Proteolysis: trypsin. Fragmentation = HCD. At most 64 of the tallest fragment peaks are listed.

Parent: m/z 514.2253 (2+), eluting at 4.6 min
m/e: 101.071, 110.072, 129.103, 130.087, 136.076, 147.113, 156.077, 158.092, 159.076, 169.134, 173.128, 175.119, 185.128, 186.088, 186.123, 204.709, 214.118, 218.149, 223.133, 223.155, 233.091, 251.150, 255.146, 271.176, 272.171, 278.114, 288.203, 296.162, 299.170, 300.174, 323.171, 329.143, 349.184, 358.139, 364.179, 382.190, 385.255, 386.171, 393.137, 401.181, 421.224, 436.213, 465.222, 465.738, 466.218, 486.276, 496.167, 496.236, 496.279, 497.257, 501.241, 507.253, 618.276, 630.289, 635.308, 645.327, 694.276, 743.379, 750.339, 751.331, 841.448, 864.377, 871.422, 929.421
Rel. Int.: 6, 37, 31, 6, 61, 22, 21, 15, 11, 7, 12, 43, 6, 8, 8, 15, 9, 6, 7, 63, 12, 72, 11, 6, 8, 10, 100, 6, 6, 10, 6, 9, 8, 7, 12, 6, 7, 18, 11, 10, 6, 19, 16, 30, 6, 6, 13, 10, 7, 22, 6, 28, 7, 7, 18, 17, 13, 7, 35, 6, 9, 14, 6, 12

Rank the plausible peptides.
{"YNDQASSSR": "99%"}

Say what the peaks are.
Imm-Y (136.076), y1 (175.119), y7 (750.339), y5 (507.253), y4 (436.213), y6 (635.308), y1-NH3 (158.092), y8 (864.377), b3 (393.137), b2 (278.114), y3 (349.184), y6-NH3 (618.276), Imm-Q (101.071)

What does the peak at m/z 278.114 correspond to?
m/z 278.114 is due to b2, that is, the first 2 residues (YN), charge 1+.

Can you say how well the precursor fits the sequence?
m/z (calc) = 514.2256; error = -0.6 ppm.

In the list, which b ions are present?
b2 and b3.

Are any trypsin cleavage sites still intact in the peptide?
No missed cleavages.